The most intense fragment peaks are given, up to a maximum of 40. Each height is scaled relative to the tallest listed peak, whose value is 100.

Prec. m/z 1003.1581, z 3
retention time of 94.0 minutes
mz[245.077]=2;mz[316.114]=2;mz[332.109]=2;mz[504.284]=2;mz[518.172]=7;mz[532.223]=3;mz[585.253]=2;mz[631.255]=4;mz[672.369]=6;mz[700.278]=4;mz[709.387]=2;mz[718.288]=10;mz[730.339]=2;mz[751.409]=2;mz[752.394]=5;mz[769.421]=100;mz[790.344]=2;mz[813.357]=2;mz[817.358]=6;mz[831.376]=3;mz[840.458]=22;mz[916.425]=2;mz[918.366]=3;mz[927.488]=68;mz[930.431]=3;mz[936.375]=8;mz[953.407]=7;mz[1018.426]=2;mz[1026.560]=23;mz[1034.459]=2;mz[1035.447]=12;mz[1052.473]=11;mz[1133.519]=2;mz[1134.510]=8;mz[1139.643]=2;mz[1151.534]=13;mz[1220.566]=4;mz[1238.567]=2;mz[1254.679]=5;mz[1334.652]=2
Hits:
#1 VNNSLM[+15.9949]DYVVSLSDEADLVSAPPASIER, probability 90%
Mods: oxidation on M6; Elemental formula: C128H207N33O48S; Calculated mass: 3006.4492 Da; Precursor mass error: +1.1 ppm; Bonds covered: 13 of 27; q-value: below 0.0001; Protein match: Vacuolar protein 14 C-terminal Fig4-binding domain-containing protein (SMACR_08299, A0A8S8ZPG1); Taxon: Sordaria macrospora; Precursor neutral mass: 3006.452 Da; Residues the ladder does not order: V1-D7, L12-A16, P23-A24, S25-R28
Peak annotations:
mz[245.077]=2 (int DE);mz[316.114]=2 (int DEA);mz[332.109]=2 (int SDE);mz[504.284]=2 (y4);mz[518.172]=7 (unassigned);mz[532.223]=3 (unassigned);mz[585.253]=2 (unassigned);mz[631.255]=4 (unassigned);mz[672.369]=6 (y6);mz[700.278]=4 (unassigned);mz[709.387]=2 (unassigned);mz[718.288]=10 (unassigned);mz[730.339]=2 (unassigned);mz[751.409]=2 (y7-H2O);mz[752.394]=5 (y7-NH3);mz[769.421]=100 (y7);mz[790.344]=2 (b7);mz[813.357]=2 (unassigned);mz[817.358]=6 (unassigned);mz[831.376]=3 (unassigned);mz[840.458]=22 (y8);mz[916.425]=2 (unassigned);mz[918.366]=3 (unassigned);mz[927.488]=68 (y9);mz[930.431]=3 (unassigned);mz[936.375]=8 (b8-NH3);mz[953.407]=7 (b8);mz[1018.426]=2 (unassigned);mz[1026.560]=23 (y10);mz[1034.459]=2 (b9-H2O);mz[1035.447]=12 (b9-NH3);mz[1052.473]=11 (b9);mz[1133.519]=2 (b10-H2O);mz[1134.510]=8 (b10-NH3);mz[1139.643]=2 (y11);mz[1151.534]=13 (b10);mz[1220.566]=4 (b11-H2O);mz[1238.567]=2 (b11);mz[1254.679]=5 (y12);mz[1334.652]=2 (b12-NH3)

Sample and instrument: The sample originates from Sordaria macrospora. Sample details: strain: R19027 (wild type); genotype: wild type; genome: PRJNA391581; material: mycelium; time: 7 days; medium: BMM liquid medium; method: trypsin digestion, pH 8. Digestion protease: trypsin.